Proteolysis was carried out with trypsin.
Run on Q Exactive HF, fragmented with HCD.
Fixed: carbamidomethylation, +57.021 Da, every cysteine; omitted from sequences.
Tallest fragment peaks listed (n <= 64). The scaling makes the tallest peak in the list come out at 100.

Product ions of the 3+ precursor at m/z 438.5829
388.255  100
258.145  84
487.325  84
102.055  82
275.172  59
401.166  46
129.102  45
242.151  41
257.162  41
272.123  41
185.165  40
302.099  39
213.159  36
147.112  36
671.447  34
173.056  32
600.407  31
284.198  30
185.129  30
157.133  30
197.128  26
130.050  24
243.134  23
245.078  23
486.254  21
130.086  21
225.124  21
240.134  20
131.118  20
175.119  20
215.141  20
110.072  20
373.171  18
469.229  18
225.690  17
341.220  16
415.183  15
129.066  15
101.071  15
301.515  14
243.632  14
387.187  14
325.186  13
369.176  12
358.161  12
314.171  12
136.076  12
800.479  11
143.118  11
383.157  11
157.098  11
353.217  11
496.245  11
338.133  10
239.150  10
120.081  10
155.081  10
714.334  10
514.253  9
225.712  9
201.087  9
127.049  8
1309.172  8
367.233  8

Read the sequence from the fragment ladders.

The 3+ precursor ion, m/z 438.5829, has neutral mass 1312.727 Da.

y series, reading in from the C-terminus, initial value water plus a proton (19.018):
y1 147.112: +128.094 = K
y2 275.172: +128.060 = Q
y3 388.255: +113.083 = L/I
y4 487.325: +99.070 = V
y5 600.407: +113.082 = L/I
y6 671.447: +71.040 = A
y7 800.479: +129.032 = E
Gap from the last y ion to MH+: 513.26 = a gap (residues unknown)

b ladder, starting at 1.007 for a proton, read from the N-terminus:
b? 157.098: +156.091 = perhaps R, or G + V (order unknown)
b? 272.123: +115.025 = D
b? 401.166: +129.043 = E
b? 514.253: +113.087 = L/I
b? 714.334: +200.081 = perhaps A + E (order unknown)

What the steps support is (156.091 Da)DELEALVLQK; they leave the rest open. Mass does not tell L from I, so L stands for either.

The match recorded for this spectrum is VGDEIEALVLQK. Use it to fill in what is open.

156.091 = VG (calculated 156.090)
Peptide mass: 1312.724 Da (calculated).

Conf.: 99%
Annotation: y3 (388.255) | y2-NH3 (258.145) | y4 (487.325) | immonium E (102.055) | y2 (275.172) | b4 (401.166) | a2 (129.102) | int(LQ) (242.151) | y2-H2O (257.162) | b3 (272.123) | int(LV-CO) (185.165) | int(GDE) (302.099) | int(LV) (213.159) | y1 (147.112) | y6 (671.447) | int(GD) (173.056) | y5 (600.407) | int(ALV) (284.198) | int(AL) (185.129) | int(AL-CO) (157.133) | int(EI) (243.134) | int(DE) (245.078) | a5 (486.254) | y1-NH3 (130.086) | int(EI-H2O) (225.124) | int(EI-CO) (215.141) | a4 (373.171) | int(VLQ) (341.220) | int(GDEI) (415.183) | immonium Q (101.071) | int(DEI) (358.161) | int(IEA) (314.171) | y7 (800.479) | b4-H2O (383.157) | b2 (157.098) | b5-H2O (496.245) | b7 (714.334) | b5 (514.253) | int(EA) (201.087)